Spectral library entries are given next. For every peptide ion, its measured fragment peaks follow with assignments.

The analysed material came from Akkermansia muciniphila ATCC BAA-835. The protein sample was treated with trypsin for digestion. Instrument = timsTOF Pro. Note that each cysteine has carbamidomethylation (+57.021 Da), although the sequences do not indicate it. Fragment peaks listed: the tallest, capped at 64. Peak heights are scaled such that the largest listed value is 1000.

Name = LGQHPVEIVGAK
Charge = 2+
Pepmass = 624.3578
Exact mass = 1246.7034
275.172 (21) <y3>
299.175 (21) <b3>
391.209 (12)
408.235 (46) <a4>
436.228 (86) <b4>
439.250 (16)
487.324 (26) <y5>
539.810 (13)
550.286 (13)
615.346 (34) <precursor-H2O²⁺>
715.422 (11) <y7>
761.392 (32) <b7>
812.484 (272) <y8>
874.473 (34) <b8>
949.540 (83) <y9>
1030.575 (11) <b10>
1059.585 (33) <y10-H2O>
1134.627 (96) <y11>
1247.706 (1000) <precursor>
1250.714 (14)
Reliability: high, 99%

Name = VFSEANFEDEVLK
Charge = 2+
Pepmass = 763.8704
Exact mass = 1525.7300
219.151 (106) <a2>
247.143 (73) <b2>
247.149 (73)
288.117 (82) <internal SEA>
313.184 (58)
334.177 (90) <b3>
346.141 (45)
357.145 (23)
365.181 (86)
382.207 (56)
383.194 (32)
400.215 (107)
435.190 (26)
445.206 (37) <b4-H2O>
463.217 (51) <b4>
478.267 (68)
485.306 (28)
488.307 (34) <y4>
495.292 (123)
496.278 (33)
513.300 (174)
516.239 (33) <b5-H2O>
534.254 (111) <b5>
549.228 (33)
597.281 (27) <y10²⁺>
603.274 (22)
603.329 (96) <y5>
631.284 (106)
631.794 (52) <y11-H2O²⁺>
641.807 (96)
648.300 (60) <b6>
675.377 (34)
679.265 (29)
716.297 (23)
732.374 (217) <y6>
734.294 (28)
734.334 (62)
741.360 (36)
746.346 (40)
750.345 (24)
777.342 (36)
788.463 (44)
795.364 (27) <b7>
879.437 (156) <y7>
976.472 (30)
993.486 (192) <y8>
996.532 (36)
1014.508 (60)
1014.555 (591)
1064.522 (174) <y9>
1193.563 (69) <y10>
1280.600 (347) <y11>
1409.648 (46) <y12-H2O>
1427.671 (263) <y12>
1484.684 (34)
1508.717 (420)
1508.837 (235)
1509.608 (45)
1510.687 (47)
1526.734 (1000) <precursor>
1526.845 (224)
1527.791 (100)
1528.723 (303)
1529.788 (61)
Reliability: high, 99%

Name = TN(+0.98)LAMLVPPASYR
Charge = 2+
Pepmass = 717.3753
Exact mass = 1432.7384
217.077 (24)
217.085 (40)
229.122 (31)
284.162 (36)
294.183 (17)
300.155 (25) <internal N(+0.98)LA>
302.172 (84) <a3>
316.164 (20)
330.164 (48) <b3>
330.172 (26)
331.197 (17)
339.205 (15)
340.154 (19)
365.191 (18)
373.207 (30) <a4>
381.136 (15)
383.191 (51) <b4-H2O>
383.204 (24)
396.747 (16)
401.202 (57) <b4>
415.235 (31) <internal AMLV>
431.196 (54) <internal N(+0.98)LAM>
456.241 (90)
457.227 (30)
491.236 (17)
514.229 (69) <b5-H2O>
517.247 (19)
532.241 (68) <b5>
542.741 (16)
546.276 (24)
566.310 (16)
593.300 (44) <y5>
598.324 (25)
601.793 (16)
613.295 (16)
617.328 (54) <a6>
623.332 (23)
627.317 (113) <b6-H2O>
631.306 (31)
645.322 (235) <b6>
662.835 (18)
672.324 (28)
673.844 (16)
679.313 (20)
690.353 (1000) <y6>
701.364 (17)
726.378 (108) <b7-H2O>
744.325 (31)
744.393 (226) <b7>
789.418 (325) <y7>
792.438 (21)
815.414 (15)
902.458 (16)
902.507 (141) <y8>
907.452 (15)
946.433 (17)
1033.544 (41) <y9>
1035.549 (23)
1050.547 (36)
1104.562 (27)
1417.769 (34)
1431.790 (49)
1433.648 (72)
1433.740 (541) <precursor>
Reliability: high, 98%